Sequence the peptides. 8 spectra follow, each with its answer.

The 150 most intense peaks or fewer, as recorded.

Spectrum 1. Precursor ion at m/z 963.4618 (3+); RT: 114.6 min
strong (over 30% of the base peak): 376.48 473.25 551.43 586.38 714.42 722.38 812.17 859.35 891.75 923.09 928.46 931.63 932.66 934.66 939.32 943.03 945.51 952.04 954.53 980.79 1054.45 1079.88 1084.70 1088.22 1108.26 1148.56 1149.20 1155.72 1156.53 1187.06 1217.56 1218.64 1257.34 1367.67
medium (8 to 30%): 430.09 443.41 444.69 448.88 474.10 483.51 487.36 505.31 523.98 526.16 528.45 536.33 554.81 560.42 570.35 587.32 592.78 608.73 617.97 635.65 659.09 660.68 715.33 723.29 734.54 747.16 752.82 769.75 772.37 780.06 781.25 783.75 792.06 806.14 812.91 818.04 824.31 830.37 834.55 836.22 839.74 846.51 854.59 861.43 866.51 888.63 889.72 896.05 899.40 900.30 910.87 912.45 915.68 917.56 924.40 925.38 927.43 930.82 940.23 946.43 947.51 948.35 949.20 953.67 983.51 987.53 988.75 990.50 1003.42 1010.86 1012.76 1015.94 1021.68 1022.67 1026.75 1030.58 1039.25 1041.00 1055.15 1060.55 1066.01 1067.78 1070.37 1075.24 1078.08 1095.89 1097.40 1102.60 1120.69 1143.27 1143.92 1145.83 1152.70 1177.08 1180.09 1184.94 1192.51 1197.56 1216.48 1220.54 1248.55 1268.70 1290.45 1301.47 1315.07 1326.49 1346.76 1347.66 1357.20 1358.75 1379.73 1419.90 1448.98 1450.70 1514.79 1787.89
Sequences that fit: {"(+229.16)-QLDQPTAAYEYYDAGNHWC(+57.02)K(+229.16)": "high, 99%"}
Theoretical neutral mass: 2887.3641 Da; Bonds covered: 14 of 19; Observed mass: 2887.364 Da
Interpreted peaks: [(376.48, "y1"), (536.33, "y2"), (722.38, "y3"), (859.35, "y4"), (551.43, "y7^2"), (1216.48, "y8"), (1379.73, "y9"), (953.67, "y13^2"), (1088.22, "y16^2"), (586.38, "b3"), (714.42, "b4"), (912.45, "b6"), (983.51, "b7"), (1054.45, "b8"), (1217.56, "b9"), (1346.76, "b10"), (1787.89, "b13"), (1177.08, "b18^2"), (1257.34, "b19^2"), (1030.58, "y6 or y15-18^2"), (587.32, "b3 M+1"), (715.33, "b4 M+1"), (723.29, "y3 M+1"), (1218.64, "b9 M+1"), (1347.66, "b10 M+1")]

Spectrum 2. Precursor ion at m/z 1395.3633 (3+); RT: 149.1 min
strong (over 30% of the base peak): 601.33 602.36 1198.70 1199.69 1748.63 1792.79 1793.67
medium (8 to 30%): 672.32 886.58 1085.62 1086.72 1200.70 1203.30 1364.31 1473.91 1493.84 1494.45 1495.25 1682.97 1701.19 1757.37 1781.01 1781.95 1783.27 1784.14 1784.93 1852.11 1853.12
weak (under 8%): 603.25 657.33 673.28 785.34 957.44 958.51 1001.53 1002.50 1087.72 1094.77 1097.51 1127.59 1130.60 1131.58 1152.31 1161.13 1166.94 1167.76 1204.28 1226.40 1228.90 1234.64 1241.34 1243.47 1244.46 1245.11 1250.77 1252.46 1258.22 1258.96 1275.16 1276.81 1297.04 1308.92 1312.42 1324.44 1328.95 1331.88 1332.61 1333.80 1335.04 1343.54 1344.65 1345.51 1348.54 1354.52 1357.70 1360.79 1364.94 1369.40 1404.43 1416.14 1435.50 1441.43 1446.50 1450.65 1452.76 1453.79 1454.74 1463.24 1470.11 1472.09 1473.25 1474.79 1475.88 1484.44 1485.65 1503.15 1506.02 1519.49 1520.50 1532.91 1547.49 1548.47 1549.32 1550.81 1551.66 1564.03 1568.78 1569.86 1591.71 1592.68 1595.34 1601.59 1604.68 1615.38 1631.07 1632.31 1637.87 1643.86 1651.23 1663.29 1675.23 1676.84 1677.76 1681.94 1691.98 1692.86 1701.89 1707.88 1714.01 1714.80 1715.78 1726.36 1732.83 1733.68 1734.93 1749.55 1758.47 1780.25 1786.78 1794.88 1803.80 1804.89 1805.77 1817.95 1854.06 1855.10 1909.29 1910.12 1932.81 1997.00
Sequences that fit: {"(+229.16)-IENATQAQLPC(+57.02)LLVAGSGGAADC(+57.02)LAETLEDTLAPGSGGAR": "fairly high, 90%"}
Theoretical neutral mass: 4183.0728 Da; Bonds covered: 13 of 39; Observed mass: 4183.068 Da
Interpreted peaks: [(601.33, "y7"), (672.32, "y8"), (1001.53, "y11"), (1130.60, "y12"), (1473.91, "y15"), (1817.95, "y18"), (1493.84, "y31^2"), (657.33, "b4"), (1085.62, "b8"), (1198.70, "b9"), (1568.78, "b12"), (1681.94, "b13"), (1781.01, "b14"), (1852.11, "b15"), (1757.37, "b32^2"), (1792.79, "b33^2"), (886.58, "y10 or b6"), (602.36, "y7 M+1"), (673.28, "y8 M+1"), (1086.72, "b8 M+1"), (1131.58, "y12 M+1"), (1199.69, "b9 M+1"), (1474.79, "y15 M+1"), (1569.86, "b12 M+1"), (1682.97, "b13 M+1"), (1781.95, "b14 M+1"), (1853.12, "b15 M+1")]

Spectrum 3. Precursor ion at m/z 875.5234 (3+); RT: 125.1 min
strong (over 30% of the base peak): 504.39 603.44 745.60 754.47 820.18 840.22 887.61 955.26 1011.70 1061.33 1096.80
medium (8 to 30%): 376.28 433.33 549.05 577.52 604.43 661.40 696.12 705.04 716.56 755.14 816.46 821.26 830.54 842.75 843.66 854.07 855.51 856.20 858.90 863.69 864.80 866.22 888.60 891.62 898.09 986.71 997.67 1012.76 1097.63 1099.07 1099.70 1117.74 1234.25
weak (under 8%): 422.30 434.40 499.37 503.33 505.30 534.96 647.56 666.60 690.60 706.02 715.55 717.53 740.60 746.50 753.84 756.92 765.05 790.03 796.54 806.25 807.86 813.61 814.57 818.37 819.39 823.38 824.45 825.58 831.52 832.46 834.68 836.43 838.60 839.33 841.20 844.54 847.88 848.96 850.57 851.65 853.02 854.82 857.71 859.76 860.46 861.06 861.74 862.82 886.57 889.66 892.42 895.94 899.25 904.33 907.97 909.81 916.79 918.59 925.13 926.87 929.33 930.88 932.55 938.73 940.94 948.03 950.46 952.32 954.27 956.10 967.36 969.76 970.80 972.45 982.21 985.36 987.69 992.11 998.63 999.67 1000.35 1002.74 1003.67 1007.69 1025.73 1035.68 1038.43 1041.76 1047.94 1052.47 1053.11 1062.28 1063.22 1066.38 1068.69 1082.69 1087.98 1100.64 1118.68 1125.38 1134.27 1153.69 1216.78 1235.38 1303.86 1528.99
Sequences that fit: {"(+229.16)-QK(+229.16)QPGVGPASVMVGNLVAGK(+229.16)": "high, 99%"}
Theoretical neutral mass: 2623.5452 Da; Bonds covered: 17 of 19; Observed mass: 2623.548 Da
Interpreted peaks: [(376.28, "y1"), (433.33, "y2"), (504.39, "y3"), (603.44, "y4"), (716.56, "y5"), (830.54, "y6"), (887.61, "y7"), (986.71, "y8"), (1117.74, "y9"), (1216.78, "y10"), (1528.99, "y14"), (891.62, "y17^2"), (1134.27, "y19^2"), (715.55, "b2"), (843.66, "b3"), (997.67, "b5"), (549.05, "b6^2"), (1153.69, "b7"), (577.52, "b7^2"), (661.40, "b9^2"), (705.04, "b10^2"), (754.47, "b11^2"), (820.18, "b12^2"), (898.09, "b14^2"), (955.26, "b15^2"), (1011.70, "b16^2"), (1061.33, "b17^2"), (1099.70, "y9-18"), (825.58, "b3-18"), (696.12, "b10-18^2"), (745.60, "b11-18^2"), (1096.80, "b18^2 or b6"), (434.40, "y2 M+1"), (505.30, "y3 M+1"), (604.43, "y4 M+1"), (717.53, "y5 M+1"), (831.52, "y6 M+1"), (844.54, "b3 M+1"), (888.60, "y7 M+1"), (987.69, "y8 M+1"), (998.63, "b5 M+1"), (1118.68, "y9 M+1")]

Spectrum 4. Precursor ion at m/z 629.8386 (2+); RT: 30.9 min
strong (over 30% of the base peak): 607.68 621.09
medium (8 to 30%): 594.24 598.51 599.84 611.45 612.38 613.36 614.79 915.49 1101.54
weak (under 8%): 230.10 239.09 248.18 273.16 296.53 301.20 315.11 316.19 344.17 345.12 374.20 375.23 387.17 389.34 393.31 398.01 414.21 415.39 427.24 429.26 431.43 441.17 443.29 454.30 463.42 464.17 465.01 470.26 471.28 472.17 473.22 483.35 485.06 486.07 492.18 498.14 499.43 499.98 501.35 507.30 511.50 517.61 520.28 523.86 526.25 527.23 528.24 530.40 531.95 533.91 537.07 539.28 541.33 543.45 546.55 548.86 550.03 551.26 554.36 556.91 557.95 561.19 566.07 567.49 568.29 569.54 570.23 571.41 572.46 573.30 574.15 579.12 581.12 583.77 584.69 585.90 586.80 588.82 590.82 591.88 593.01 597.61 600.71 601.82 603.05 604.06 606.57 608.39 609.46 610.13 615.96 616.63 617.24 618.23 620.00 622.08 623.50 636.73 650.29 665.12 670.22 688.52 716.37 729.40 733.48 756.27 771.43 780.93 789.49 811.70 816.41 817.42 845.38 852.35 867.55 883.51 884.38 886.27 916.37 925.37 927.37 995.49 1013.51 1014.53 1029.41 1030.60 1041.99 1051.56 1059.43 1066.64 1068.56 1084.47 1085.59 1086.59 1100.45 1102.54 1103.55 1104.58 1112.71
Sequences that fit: {"(+229.16)-NVSSATHSAR": "high, 99%"}
Theoretical neutral mass: 1257.6629 Da; Bonds covered: 6 of 9; Observed mass: 1257.663 Da
Interpreted peaks: [(729.40, "y7"), (816.41, "y8"), (915.49, "y9"), (344.17, "b1"), (443.29, "b2"), (530.40, "b3"), (688.52, "b5"), (789.49, "b6"), (1084.47, "b9"), (1066.64, "b9-18"), (621.09, "precursor-18^2"), (916.37, "y9 M+1")]

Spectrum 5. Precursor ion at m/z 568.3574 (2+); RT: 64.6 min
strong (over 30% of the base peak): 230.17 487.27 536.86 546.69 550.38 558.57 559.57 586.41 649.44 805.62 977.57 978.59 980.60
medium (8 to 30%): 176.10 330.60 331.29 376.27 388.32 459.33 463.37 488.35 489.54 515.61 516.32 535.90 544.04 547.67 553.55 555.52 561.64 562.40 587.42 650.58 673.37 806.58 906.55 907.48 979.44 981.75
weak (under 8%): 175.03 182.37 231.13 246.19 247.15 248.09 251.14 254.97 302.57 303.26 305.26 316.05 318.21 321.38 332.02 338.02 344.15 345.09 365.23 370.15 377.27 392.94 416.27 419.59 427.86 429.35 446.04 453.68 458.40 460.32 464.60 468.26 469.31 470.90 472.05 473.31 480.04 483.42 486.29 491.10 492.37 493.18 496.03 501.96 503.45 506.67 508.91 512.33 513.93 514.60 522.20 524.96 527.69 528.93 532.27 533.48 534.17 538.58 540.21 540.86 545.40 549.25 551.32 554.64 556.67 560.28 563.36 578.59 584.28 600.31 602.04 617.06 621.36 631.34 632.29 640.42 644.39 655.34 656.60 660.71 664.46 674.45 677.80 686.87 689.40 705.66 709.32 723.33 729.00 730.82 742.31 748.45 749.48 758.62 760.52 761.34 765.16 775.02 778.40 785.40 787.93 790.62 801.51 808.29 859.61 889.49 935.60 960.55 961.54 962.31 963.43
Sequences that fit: {"(+229.16)-TGVVSSK(+229.16)": "high, 99%"}
Theoretical neutral mass: 1134.7014 Da; Bonds covered: 6 of 6; Observed mass: 1134.700 Da
Interpreted peaks: [(376.27, "y1"), (463.37, "y2"), (550.38, "y3"), (649.44, "y4"), (805.62, "y6"), (331.29, "b1"), (388.32, "b2"), (487.27, "b3"), (586.41, "b4"), (673.37, "b5"), (760.52, "b6"), (469.31, "b3-18"), (303.26, "a1"), (459.33, "a3"), (559.57, "precursor-18^2"), (377.27, "y1 M+1"), (488.35, "b3 M+1"), (551.32, "y3 M+1"), (587.42, "b4 M+1"), (650.58, "y4 M+1"), (674.45, "b5 M+1"), (806.58, "y6 M+1")]

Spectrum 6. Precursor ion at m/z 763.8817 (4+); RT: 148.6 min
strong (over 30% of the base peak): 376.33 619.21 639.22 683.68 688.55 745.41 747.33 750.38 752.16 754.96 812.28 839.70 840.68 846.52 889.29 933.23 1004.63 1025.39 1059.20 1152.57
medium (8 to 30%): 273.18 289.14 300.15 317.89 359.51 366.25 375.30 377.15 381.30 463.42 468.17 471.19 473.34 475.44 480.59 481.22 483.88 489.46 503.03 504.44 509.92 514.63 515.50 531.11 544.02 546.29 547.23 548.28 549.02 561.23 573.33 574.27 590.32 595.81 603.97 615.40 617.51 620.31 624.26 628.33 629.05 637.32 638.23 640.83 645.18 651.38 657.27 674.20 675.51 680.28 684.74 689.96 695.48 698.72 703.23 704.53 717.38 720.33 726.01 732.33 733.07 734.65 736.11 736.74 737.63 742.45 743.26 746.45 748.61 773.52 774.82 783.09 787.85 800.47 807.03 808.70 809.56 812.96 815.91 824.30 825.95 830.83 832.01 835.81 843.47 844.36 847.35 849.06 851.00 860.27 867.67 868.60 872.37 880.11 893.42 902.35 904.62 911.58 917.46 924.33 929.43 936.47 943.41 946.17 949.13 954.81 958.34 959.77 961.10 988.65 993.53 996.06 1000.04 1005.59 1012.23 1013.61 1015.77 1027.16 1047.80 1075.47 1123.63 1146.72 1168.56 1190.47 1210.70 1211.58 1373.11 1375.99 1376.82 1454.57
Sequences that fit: {"(+229.16)-ASTLDEIADMVLDNM(+15.99)IASGQLDESIR": "fairly high, 95%"}
Theoretical neutral mass: 3051.4943 Da; Bonds covered: 15 of 25; Observed mass: 3051.498 Da
Interpreted peaks: [(375.30, "y3"), (504.44, "y4"), (619.21, "y5"), (732.33, "y6"), (917.46, "y8"), (1004.63, "y9"), (1075.47, "y10"), (783.09, "y14^2"), (839.70, "y15^2"), (889.29, "y16^2"), (1012.23, "y18^2"), (1047.80, "y19^2"), (1168.56, "y21^2"), (717.38, "b5"), (846.52, "b6"), (688.55, "b11^2"), (933.23, "b15^2"), (1025.39, "b17^2"), (273.18, "a1"), (620.31, "y5 M+1"), (847.35, "b6 M+1"), (1005.59, "y9 M+1")]

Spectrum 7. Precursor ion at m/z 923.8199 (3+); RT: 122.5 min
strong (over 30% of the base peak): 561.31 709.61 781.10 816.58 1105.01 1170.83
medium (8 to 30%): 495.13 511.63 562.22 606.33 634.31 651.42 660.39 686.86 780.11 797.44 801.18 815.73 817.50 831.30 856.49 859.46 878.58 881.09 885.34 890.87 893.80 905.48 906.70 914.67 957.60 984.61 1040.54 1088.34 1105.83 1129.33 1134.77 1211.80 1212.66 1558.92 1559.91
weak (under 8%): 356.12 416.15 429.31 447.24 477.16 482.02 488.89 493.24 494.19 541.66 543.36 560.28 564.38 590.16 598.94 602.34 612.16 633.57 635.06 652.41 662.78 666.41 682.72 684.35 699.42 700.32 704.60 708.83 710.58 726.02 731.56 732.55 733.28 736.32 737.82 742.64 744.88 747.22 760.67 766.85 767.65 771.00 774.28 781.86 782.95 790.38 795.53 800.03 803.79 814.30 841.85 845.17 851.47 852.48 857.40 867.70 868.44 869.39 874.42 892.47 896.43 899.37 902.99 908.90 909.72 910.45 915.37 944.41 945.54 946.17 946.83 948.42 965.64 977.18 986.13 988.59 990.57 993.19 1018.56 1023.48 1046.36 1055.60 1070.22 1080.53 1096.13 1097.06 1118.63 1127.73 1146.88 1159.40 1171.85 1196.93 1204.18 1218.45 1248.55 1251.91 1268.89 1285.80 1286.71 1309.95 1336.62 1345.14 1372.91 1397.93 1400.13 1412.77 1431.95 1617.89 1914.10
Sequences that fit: {"(+229.16)-VVNAAIATASSASGEPEEPVVPSTTR": "fairly high, 90%"}
Theoretical neutral mass: 2768.4395 Da; Bonds covered: 10 of 25; Observed mass: 2768.438 Da
Interpreted peaks: [(561.31, "y5"), (660.39, "y6"), (856.49, "y8"), (606.33, "y11^2"), (699.42, "y13^2"), (684.35, "b5"), (797.44, "b6"), (1040.54, "b9"), (1127.73, "b10"), (1285.80, "b12"), (1372.91, "b13"), (686.86, "b13^2"), (1558.92, "b15"), (780.11, "b15^2"), (1914.10, "b18"), (957.60, "b18^2"), (1055.60, "b20^2"), (1105.01, "b21^2"), (447.24, "y4-17"), (666.41, "b5-18"), (562.22, "y5 M+1"), (857.40, "y8 M+1"), (1286.71, "b12 M+1"), (1559.91, "b15 M+1")]

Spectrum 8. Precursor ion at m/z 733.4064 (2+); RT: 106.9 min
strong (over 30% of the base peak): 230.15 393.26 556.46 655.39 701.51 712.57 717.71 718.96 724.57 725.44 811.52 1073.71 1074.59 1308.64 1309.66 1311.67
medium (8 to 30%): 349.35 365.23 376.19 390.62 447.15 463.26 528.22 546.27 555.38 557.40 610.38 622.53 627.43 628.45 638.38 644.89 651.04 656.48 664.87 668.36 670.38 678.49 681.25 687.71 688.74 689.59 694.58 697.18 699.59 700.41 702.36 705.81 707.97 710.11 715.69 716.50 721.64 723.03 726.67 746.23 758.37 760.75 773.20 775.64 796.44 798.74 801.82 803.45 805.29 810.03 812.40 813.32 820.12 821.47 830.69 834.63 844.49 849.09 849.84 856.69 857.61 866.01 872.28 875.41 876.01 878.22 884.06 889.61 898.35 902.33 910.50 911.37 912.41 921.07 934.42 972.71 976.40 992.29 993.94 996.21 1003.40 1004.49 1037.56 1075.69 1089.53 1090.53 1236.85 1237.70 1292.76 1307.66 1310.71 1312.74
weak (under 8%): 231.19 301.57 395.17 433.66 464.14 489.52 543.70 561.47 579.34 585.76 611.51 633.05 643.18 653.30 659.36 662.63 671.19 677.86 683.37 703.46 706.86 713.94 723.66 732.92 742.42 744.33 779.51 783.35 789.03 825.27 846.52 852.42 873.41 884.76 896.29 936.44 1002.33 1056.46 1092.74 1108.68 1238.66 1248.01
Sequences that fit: {"(+229.16)-YYVSNFSK(+229.16)": "high, 99%"}
Theoretical neutral mass: 1464.8019 Da; Bonds covered: 7 of 7; Observed mass: 1464.798 Da
Interpreted peaks: [(376.19, "y1"), (463.26, "y2"), (610.38, "y3"), (811.52, "y5"), (910.50, "y6"), (1073.71, "y7"), (393.26, "b1"), (556.46, "b2"), (655.39, "b3"), (742.42, "b4"), (1090.53, "b7"), (365.23, "a1"), (627.43, "a3"), (464.14, "y2 M+1"), (557.40, "b2 M+1"), (611.51, "y3 M+1"), (656.48, "b3 M+1"), (812.40, "y5 M+1")]

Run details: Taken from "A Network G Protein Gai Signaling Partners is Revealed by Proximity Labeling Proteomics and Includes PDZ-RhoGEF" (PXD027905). The sample derives from Homo sapiens. The study used BioID2 proximity labeling in intact cells to find proteins that selectively interact with the GTP-bound (active) form of Gαi1. Biotinylated proteins from cells expressing BioID2-tagged Gαi1 constructs, including a constitutively active mutant, were compared by TMT 10-plex quantitative proteomics. All conditions are multiplexed in one pooled, fractionated sample. The proteins were cleaved with trypsin. Instrument: Orbitrap Fusion (fragmentation by CID). Fragments were measured at unit resolution, so match them within 0.5 m/z.